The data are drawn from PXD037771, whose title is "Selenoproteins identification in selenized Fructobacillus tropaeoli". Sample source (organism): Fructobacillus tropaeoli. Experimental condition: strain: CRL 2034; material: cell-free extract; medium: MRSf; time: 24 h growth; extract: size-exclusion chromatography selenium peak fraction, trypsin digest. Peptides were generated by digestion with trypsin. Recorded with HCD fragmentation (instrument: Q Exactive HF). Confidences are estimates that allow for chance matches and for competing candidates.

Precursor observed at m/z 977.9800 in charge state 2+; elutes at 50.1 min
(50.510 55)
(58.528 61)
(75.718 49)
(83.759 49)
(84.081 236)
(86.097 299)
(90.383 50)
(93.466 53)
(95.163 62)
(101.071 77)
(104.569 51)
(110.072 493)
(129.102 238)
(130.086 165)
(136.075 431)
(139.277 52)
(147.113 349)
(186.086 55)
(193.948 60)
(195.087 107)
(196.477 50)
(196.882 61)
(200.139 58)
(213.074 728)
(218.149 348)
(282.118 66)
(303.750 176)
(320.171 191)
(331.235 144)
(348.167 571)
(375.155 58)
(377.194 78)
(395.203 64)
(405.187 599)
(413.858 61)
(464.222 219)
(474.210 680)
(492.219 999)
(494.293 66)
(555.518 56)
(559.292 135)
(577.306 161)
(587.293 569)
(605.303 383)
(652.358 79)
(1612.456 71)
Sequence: (-17.03)-QVHGSLPETGENAGTYLAK (prob. 99%)
Mods: cyclisation to pyroglutamate on the N-terminus
Chemical formula: C85H131N23O30
Matched intensity: 80%
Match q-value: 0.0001
Species: Fructobacillus tropaeoli
Measured neutral mass: 1953.945 Da
Identified fragments:
(50.510 55) none
(58.528 61) none
(75.718 49) none
(83.759 49) none
(84.081 236) imm K-NH3
(86.097 299) imm L/I
(90.383 50) none
(93.466 53) none
(95.163 62) none
(101.071 77) imm Q
(104.569 51) none
(110.072 493) imm H
(129.102 238) y1-H2O
(130.086 165) y1-NH3
(136.075 431) imm Y
(139.277 52) none
(147.113 349) y1
(186.086 55) int NA
(193.948 60) none
(195.087 107) int HG
(196.477 50) none
(196.882 61) none
(200.139 58) y2-H2O
(213.074 728) none
(218.149 348) y2
(282.118 66) int HGS
(303.750 176) none
(320.171 191) a3
(331.235 144) y3
(348.167 571) b3
(375.155 58) none
(377.194 78) a4
(395.203 64) int HGSL
(405.187 599) b4
(413.858 61) none
(464.222 219) a5
(474.210 680) b5-H2O
(492.219 999) b5
(494.293 66) y4
(555.518 56) none
(559.292 135) none
(577.306 161) a6
(587.293 569) b6-H2O
(605.303 383) b6
(652.358 79) y6
(1612.456 71) none